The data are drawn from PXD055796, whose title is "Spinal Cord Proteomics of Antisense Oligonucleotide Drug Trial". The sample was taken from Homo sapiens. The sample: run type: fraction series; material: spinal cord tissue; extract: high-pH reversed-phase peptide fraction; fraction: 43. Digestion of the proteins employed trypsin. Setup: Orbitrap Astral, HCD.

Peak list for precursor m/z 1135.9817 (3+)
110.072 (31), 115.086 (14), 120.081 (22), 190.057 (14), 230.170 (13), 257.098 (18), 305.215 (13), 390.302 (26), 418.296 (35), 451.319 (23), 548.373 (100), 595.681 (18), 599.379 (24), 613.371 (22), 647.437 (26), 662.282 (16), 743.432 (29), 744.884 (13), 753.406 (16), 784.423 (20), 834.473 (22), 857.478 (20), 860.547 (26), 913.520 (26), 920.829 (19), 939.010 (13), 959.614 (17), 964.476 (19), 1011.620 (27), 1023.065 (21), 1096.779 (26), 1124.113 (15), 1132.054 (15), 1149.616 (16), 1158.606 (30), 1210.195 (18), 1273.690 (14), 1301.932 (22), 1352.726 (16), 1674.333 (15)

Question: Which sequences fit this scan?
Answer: [+304.2071]-LPDYK[+304.2071]PYPMYPATTSLVNVVPK[+304.2071] (99%)

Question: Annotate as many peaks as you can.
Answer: 305.215 [cleaved tag]; 390.302 [a1]; 418.296 [b1]; 451.319 [y1]; 548.373 [y2]; 613.371 [b5(2+)]; 647.437 [y3]; 743.432 [b7(2+)]; 857.478 [b9(2+)]; 860.547 [y5]; 939.010 [b10(2+)]; 959.614 [y6]; 1023.065 [b12(2+)]; 1124.113 [b14(2+)]; 1158.606 [b15-H2O(2+)]; 1273.690 [b17(2+)]

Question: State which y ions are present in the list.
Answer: y1, y2, y3, y5 and y6.